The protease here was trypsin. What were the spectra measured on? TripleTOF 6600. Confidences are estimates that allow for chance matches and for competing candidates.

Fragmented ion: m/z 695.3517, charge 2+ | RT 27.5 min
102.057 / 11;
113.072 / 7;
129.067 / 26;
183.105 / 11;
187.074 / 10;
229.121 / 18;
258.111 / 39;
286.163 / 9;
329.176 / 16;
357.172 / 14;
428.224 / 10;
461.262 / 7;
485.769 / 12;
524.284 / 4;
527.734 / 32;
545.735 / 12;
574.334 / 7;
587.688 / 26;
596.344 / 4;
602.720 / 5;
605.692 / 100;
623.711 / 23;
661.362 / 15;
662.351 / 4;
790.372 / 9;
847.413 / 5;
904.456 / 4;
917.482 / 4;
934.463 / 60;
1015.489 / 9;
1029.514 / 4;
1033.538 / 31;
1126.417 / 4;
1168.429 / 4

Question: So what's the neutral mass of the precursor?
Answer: (m/z − 1.00728) × 2 = 1388.689 Da.

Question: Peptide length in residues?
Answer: Number of residues: 14.

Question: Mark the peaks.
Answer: 934.463 (y9), 258.111 (b3), 1033.538 (y10), 129.067 (b2), 661.362 (y6), 357.172 (b4), 574.334 (y5), 847.413 (y8)

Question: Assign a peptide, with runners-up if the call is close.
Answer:
* AGEVVSGESIAQSR	99%

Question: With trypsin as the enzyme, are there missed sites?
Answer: None present.